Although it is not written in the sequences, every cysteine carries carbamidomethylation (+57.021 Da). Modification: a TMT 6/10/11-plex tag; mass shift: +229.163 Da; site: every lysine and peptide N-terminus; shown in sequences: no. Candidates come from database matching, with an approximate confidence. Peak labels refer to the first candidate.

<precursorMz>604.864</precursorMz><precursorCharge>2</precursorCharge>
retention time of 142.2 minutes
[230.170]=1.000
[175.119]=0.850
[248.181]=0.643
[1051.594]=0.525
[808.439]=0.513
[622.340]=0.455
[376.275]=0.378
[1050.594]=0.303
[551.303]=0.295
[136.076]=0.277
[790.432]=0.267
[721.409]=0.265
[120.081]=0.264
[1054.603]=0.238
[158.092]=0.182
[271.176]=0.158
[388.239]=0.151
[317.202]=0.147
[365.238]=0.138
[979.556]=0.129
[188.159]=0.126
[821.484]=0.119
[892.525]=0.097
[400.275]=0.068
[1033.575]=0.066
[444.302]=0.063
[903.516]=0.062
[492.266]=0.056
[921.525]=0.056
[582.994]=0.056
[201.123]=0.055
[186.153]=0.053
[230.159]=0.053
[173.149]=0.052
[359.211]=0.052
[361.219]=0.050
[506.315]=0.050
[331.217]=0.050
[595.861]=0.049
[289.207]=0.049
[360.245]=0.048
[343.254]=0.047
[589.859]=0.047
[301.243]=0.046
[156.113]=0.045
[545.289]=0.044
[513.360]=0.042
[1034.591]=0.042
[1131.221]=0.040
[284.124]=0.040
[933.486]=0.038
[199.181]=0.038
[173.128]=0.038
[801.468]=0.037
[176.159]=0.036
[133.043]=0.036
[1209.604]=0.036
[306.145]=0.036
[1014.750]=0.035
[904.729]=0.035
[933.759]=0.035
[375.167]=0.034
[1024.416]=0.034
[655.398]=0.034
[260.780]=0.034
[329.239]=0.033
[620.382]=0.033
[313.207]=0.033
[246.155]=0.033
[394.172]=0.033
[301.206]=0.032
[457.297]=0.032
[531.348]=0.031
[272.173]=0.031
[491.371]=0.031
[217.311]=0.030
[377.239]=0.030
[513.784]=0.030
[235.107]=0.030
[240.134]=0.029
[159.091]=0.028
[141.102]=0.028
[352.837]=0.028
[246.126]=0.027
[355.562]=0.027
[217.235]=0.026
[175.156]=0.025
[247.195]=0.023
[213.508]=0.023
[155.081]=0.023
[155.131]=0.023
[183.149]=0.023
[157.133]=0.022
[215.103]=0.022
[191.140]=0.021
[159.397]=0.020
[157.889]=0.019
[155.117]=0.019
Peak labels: 175.119 y(1) +R | 821.484 y(7) | 892.525 y(8) +A | 317.202 b(1) +S | 388.239 b(2) +A | 551.303 b(3) +Y | 622.340 b(4) +A | 721.409 b(5) +V | 808.439 b(6) +S | 921.525 b(7) +L | 158.092 y(1)-NH3 | 271.176 y(2)-NH3 | 790.432 b(6)-H2O | 903.516 b(7)-H2O | 289.207 a(1) | 360.245 a(2) | 595.861 precursor-H2O^2 | 306.145 int(AYA) | 136.076 immonium Y | 230.170 tag ion
Peptide: SAYAVSLLR - 99%
Modified residues: only the fixed ones
Formula: C52[13C]4H94N13[15N]O15
Theoretical neutral mass: 1207.7128 Da
Explained intensity: 49%
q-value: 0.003
Organism: Homo sapiens
Order not fixed by the main ion series: none

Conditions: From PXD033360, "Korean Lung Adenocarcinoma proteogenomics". The sample derives from Homo sapiens. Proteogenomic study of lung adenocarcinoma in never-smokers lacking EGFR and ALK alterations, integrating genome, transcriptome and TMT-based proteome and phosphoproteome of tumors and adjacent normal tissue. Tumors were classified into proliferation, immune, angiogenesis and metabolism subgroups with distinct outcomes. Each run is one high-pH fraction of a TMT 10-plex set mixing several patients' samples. The protein sample was treated with trypsin for digestion. The peptide ions were fragmented by HCD; the mass spectrometer was Q Exactive.